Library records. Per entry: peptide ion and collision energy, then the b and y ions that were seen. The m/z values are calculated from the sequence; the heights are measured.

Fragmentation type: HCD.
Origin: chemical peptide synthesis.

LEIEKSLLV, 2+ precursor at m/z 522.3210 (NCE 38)
243.134 | 100 [b2]
118.086 | 37 [y1]
231.170 | 20 [y2]
700.388 | 19 [b6]
559.381 | 17 [y5]
813.472 | 11 [b7]
356.218 | 10 [b3]
801.508 | 9 [y7]
688.424 | 8 [y6]
485.261 | 8 [b4]

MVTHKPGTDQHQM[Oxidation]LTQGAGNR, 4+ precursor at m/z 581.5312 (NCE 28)
698.336 | 100 [y19+++]
474.242 | 90 [y5]
602.300 | 78 [y6]
576.269 | 75 [y16+++]
574.608 | 41 [b15+++]
503.231 | 34 [b13+++]
731.359 | 33 [y20+++]
863.900 | 33 [y16++]
231.116 | 28 [b2]
540.926 | 27 [b14+++]
346.183 | 24 [y3]
703.348 | 20 [y7]
810.885 | 19 [b14++]
417.220 | 19 [y4]
454.219 | 18 [b12+++]
617.294 | 18 [b16+++]
616.796 | 12 [b11++]
678.826 | 12 [y12++]
861.409 | 12 [b15++]
618.967 | 10 [y17+++]
636.301 | 8 [b17+++]
482.237 | 8 [y9++]
301.654 | 7 [y6++]
332.164 | 6 [b3]
175.119 | 6 [y1]

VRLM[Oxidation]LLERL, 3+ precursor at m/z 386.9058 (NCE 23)
417.246 | 100 [y3]
530.321 | 84 [y8++]
530.330 | 84 [y4]
516.296 | 52 [b4]
629.380 | 45 [b5]
643.414 | 24 [y5]
258.652 | 23 [b4++]
369.261 | 16 [b3]
256.177 | 7 [b2]
288.203 | 6 [y2]
315.194 | 6 [b5++]
265.668 | 5 [y4++]
452.270 | 4 [y7++]
395.728 | 2 [y6++]
322.211 | 2 [y5++]
514.308 | 1 [b8++]
371.736 | 1 [b6++]
185.134 | 1 [b3++]
132.102 | 1 [y1]
790.449 | 1 [y6]
742.464 | 1 [b6]
209.126 | 1 [y3++]

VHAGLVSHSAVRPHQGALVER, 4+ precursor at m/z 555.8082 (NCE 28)
662.033 | 100 [y19+++]
237.135 | 39 [b2]
710.394 | 31 [y13++]
638.354 | 30 [y18+++]
656.368 | 11 [b13++]
666.878 | 10 [y12++]
822.440 | 8 [y15++]
548.629 | 8 [y15+++]
308.172 | 7 [b3]
519.618 | 6 [y14+++]
175.119 | 6 [y1]
631.360 | 6 [y11++]
778.924 | 5 [y14++]
444.738 | 5 [b9++]
401.222 | 5 [b8++]
707.719 | 5 [y20+++]
644.373 | 5 [y6]
581.652 | 4 [y16+++]
526.287 | 4 [b15+++]
545.294 | 3 [b16+++]
478.277 | 3 [b5]
664.378 | 2 [b7]

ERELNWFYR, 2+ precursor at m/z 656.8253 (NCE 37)
175.119 | 100 [y1]
592.304 | 80 [y8++]
1027.500 | 60 [y7]
642.321 | 57 [b5]
785.373 | 54 [y5]
828.400 | 53 [b6]
898.457 | 50 [y6]
671.330 | 44 [y4]
975.468 | 34 [b7]
485.251 | 32 [y3]
338.182 | 27 [y2]
286.151 | 22 [b2]
1138.532 | 12 [b8]
415.194 | 11 [b3]
528.278 | 8 [b4]
414.704 | 1 [b6++]

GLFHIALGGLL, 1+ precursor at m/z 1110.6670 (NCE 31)
455.240 | 100 [b4]
639.361 | 99 [b6]
568.324 | 85 [b5]
752.445 | 43 [b7]
866.488 | 29 [b9]
979.572 | 23 [b10]
809.467 | 19 [b8]
793.493 | 13 [y8]
543.350 | 2 [y6]
656.434 | 2 [y7]
472.313 | 1 [y5]

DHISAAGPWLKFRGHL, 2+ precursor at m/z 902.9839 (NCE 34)
253.093 | 100 [b2]
366.177 | 37 [b3]
1439.791 | 20 [y13]
1210.684 | 20 [y10]
1153.663 | 16 [y9]
1281.721 | 12 [y11]
453.209 | 12 [b4]
845.470 | 11 [y15++]
132.102 | 7 [y1]
595.283 | 7 [b6]
1352.759 | 7 [y12]
837.437 | 7 [b15++]
629.352 | 6 [y5]
776.941 | 5 [y14++]
524.246 | 4 [b5]

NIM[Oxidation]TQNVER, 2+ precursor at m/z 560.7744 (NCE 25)
893.415 | 100 [y7]
746.379 | 53 [y6]
228.134 | 38 [b2]
447.211 | 26 [y7++]
503.753 | 19 [y8++]
375.170 | 18 [b3]
517.273 | 15 [y4]
645.331 | 15 [y5]
304.162 | 11 [y2]
175.119 | 8 [y1]
403.230 | 5 [y3]
476.217 | 3 [b4]
817.387 | 3 [b7]
604.276 | 2 [b5]
718.319 | 1 [b6]
946.430 | 1 [b8]
373.693 | 1 [y6++]
1006.499 | 1 [y8]

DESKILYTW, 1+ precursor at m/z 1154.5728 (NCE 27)
573.288 | 100 [b5]
849.435 | 97 [b7]
686.372 | 90 [b6]
950.483 | 53 [b8]
460.204 | 51 [b4]
332.109 | 14 [b3]
245.077 | 8 [b2]
910.503 | 8 [y7]

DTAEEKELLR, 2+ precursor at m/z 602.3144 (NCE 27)
544.801 | 100 [y9++]
494.277 | 90 [y8++]
787.467 | 53 [y6]
658.425 | 43 [y5]
916.510 | 38 [y7]
987.547 | 37 [y8]
530.330 | 31 [y4]
175.119 | 24 [y1]
217.082 | 22 [b2]
458.759 | 18 [y7++]
417.162 | 17 [b4]
288.119 | 16 [b3]
401.287 | 15 [y3]
546.204 | 9 [b5]
1029.510 | 7 [b9]
288.203 | 7 [y2]
803.342 | 4 [b7]
394.237 | 4 [y6++]
674.299 | 2 [b6]
329.716 | 2 [y5++]

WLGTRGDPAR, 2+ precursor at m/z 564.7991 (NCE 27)
343.209 | 100 [y3]
786.389 | 87 [b7]
175.119 | 10 [y1]
954.479 | 5 [b9]
515.257 | 1 [y5]
300.171 | 1 [b2]
415.217 | 1 [y8++]
471.759 | 1 [y9++]
671.358 | 1 [y6]
671.362 | 1 [b6]